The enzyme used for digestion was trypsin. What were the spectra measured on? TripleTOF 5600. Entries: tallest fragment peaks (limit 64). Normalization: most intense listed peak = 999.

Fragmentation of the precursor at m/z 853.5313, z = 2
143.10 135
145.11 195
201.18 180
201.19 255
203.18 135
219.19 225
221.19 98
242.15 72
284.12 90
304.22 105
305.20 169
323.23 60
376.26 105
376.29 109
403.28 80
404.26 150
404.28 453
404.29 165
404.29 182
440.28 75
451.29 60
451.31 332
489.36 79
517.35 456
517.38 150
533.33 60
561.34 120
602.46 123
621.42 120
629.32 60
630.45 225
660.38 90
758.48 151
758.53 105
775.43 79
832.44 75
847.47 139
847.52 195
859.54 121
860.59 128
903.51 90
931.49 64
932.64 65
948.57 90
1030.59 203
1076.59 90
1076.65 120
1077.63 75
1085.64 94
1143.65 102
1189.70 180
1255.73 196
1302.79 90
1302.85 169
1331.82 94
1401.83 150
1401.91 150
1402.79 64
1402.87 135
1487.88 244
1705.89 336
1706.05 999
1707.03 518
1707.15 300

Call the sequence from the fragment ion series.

From precursor m/z 853.5313 and charge 2+, the neutral mass comes to 1705.048 Da.

We read the y series from the C-terminus, starting from water plus a proton (19.018):
y1 451.31: +432.29 = K(+304.21)
y3 621.42: +170.11 = a mass that would fit A + V, or G + L/I
y5 847.52: +226.10 = a mass that would fit E + P
y6 948.57: +101.05 = T
y7 1076.65: +128.08 = Q
Taking the last y ion from MH+ leaves 629.41 = residues left unassigned

Here is the b series, read from the N-terminus and starting from a proton (1.007):
b1 404.28: +403.27 = V with the terminal +304.21
b2 517.35: +113.07 = L/I
b3 630.45: +113.10 = L/I
b5 859.54: +229.09 = a mass that would fit Q + T
b7 1085.64: +226.10 = a mass that would fit E + P
b9 1255.73: +170.09 = a mass that would fit A + V, or G + L/I
From the final b ion to the full peptide (MH+, water subtracted): 432.31 = K(+304.21)

These steps get as far as [+304.2054]-VLLQT[gap 226.10][gap 170.09]K[+304.2054], leaving the gaps open. I and L are not distinguished.

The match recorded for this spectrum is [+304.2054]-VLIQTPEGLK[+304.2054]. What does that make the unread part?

226.10 Da is PE, whose residues add up to 226.095.
170.09 Da is GL, whose residues add up to 170.106.
Peptide mass: 1705.060 Da (calculated).

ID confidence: very high, 99%
Fragment annotation:
  451.31 y1
  621.42 y3
  847.52 y5
  948.57 y6
  1076.65 y7
  1189.70 y8
  1302.79 y9
  404.28 b1
  517.35 b2
  630.45 b3
  758.53 b4
  859.54 b5
  1085.64 b7
  1255.73 b9
  376.29 a1
  489.36 a2
  602.46 a3
  1706.05 prec
  284.12 internal PEG
  1707.03 prec iso1
Probable co-eluting peptide: [+304.2054]-AGQVDGVVLLK[+304.2054] (2+, m/z 854.03): b6 832.44, y6 932.64, b8 1030.59, b9 1143.65, y10 1331.82